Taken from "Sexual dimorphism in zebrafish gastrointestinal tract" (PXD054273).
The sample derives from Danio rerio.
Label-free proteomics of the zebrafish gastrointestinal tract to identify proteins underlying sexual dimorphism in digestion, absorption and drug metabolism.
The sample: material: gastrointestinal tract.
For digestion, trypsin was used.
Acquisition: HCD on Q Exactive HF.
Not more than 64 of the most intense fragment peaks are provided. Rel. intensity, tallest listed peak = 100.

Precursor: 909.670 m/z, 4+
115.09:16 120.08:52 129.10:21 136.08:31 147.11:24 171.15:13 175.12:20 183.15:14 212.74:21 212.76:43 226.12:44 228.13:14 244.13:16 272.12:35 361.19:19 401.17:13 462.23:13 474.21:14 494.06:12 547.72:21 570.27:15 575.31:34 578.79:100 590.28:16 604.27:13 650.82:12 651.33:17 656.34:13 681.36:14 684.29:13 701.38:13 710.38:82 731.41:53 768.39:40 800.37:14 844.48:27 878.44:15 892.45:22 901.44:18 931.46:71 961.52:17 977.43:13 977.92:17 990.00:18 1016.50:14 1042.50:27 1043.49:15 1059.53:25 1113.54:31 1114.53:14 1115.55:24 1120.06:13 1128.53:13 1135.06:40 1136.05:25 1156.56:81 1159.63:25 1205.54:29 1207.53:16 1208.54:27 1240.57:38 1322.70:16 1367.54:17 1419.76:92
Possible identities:
1) SPSHPFFM[Oxidation]M[Oxidation]LC[Carbamidomethyl]PPAPHSPWTAAPQYSGSFSGVK (prob. 0.90)
Mods: oxidation on M8, oxidation on M9 and carbamidomethylation on C11
Intensity explained: 43%
Bonds covered: 12 of 32
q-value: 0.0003
Source protein: N-acetylglucosamine-6-sulfatase (gnsb, A0A0R4IMG2)
Taxon: Danio rerio
Peak identities:
m/z 120.08: imm. F
m/z 129.10: y1-H2O
m/z 136.08: imm. Y
m/z 147.11: y1
m/z 226.12: int. PQ
m/z 244.13: a3
m/z 272.12: b3
m/z 474.21: b8++
m/z 547.72: b9++
m/z 570.27: y11-NH3++
m/z 578.79: y11++
m/z 604.27: b10++
m/z 681.36: y7
m/z 684.29: b11++
m/z 768.39: y8
m/z 800.37: b7
m/z 931.46: y9
m/z 977.43: b17++
m/z 977.92: b17++ isotope
m/z 1135.06: y22++
m/z 1156.56: y11
m/z 1207.53: b10
m/z 1240.57: b22++
Apparently also in the isolation window: DGVEPYSDLLGVLTGER (2+), giving y1 175.12, b4 401.17, y4 462.23, y5 575.31, y7 731.41, y11 1159.63, y12 1322.70, y13 1419.76